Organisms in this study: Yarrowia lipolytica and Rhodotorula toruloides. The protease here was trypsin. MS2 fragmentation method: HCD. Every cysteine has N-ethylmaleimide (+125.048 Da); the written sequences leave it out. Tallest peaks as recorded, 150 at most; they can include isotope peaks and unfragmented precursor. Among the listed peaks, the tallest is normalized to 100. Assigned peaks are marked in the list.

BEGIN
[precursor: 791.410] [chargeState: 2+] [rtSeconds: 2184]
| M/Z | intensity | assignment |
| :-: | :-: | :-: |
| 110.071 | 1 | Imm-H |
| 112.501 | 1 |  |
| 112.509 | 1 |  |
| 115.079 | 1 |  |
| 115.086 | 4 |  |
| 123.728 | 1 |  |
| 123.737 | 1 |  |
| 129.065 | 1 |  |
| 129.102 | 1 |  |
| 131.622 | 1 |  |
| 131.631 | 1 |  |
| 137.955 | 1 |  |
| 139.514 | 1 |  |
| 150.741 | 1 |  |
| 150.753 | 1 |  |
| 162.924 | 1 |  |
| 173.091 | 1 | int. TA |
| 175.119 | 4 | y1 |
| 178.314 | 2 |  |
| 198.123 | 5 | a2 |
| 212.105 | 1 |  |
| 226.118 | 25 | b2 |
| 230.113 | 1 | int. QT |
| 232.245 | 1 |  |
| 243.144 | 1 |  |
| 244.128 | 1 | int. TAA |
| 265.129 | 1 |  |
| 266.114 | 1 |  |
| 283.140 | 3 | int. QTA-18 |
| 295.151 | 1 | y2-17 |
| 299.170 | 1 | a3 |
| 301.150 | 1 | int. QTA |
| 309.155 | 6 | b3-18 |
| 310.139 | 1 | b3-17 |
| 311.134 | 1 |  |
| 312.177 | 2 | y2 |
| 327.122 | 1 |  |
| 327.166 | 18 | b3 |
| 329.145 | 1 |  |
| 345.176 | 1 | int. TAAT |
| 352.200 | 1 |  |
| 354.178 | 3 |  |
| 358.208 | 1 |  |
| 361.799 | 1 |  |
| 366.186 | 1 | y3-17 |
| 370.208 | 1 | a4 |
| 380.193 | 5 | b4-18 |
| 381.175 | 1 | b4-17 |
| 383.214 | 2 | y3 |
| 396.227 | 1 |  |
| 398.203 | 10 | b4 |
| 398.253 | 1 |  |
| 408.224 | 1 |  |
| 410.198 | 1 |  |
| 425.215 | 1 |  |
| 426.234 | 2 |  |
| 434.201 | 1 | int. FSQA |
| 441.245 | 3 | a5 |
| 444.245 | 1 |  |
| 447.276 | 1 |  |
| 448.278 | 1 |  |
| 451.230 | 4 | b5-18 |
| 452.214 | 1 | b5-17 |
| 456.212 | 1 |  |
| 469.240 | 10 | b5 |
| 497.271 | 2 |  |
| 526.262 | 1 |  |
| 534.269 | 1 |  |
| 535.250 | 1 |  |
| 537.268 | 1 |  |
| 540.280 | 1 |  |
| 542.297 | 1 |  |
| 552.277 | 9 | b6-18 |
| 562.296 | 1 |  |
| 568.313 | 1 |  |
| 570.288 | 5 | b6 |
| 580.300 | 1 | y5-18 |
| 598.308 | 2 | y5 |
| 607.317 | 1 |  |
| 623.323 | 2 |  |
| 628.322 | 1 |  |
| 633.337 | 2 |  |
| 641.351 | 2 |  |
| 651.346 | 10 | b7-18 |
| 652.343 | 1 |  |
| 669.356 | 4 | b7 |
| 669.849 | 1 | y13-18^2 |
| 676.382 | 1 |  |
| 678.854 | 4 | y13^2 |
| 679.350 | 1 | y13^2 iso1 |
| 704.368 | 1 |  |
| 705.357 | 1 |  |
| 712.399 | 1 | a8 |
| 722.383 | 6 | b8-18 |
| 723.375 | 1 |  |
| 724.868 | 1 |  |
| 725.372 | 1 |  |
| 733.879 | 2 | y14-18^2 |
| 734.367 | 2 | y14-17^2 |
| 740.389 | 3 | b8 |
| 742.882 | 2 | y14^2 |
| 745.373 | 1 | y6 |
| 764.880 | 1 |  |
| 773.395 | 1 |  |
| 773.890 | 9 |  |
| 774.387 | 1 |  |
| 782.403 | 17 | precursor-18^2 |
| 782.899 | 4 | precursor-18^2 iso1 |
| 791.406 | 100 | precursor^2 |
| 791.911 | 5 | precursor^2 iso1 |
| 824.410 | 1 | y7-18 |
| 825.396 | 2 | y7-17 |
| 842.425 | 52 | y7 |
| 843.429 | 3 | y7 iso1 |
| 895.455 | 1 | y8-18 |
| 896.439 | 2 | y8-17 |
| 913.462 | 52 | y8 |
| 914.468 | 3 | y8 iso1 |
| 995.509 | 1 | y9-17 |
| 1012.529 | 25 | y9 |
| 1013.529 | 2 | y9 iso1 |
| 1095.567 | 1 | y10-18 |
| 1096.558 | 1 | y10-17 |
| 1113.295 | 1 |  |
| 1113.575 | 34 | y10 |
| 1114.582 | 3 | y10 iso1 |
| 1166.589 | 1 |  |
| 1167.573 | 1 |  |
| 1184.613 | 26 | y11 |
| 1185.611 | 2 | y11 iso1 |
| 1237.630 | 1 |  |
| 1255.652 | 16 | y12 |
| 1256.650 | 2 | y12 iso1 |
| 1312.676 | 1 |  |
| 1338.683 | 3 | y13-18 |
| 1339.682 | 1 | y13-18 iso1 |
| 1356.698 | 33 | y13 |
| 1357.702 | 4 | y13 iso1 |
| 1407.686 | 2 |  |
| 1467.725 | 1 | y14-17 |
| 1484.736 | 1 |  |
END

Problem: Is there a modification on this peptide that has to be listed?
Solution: No, none to report.

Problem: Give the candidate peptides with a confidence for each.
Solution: PQTAATVAPFSQAHR - 0.99

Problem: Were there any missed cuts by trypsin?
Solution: No site was missed.

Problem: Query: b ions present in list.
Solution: b2, b3, b4, b5, b6, b7 and b8.

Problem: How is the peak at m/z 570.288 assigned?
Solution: The ion observed at m/z 570.288 is b6. It represents the first 6 residues (PQTAAT), charge 1+.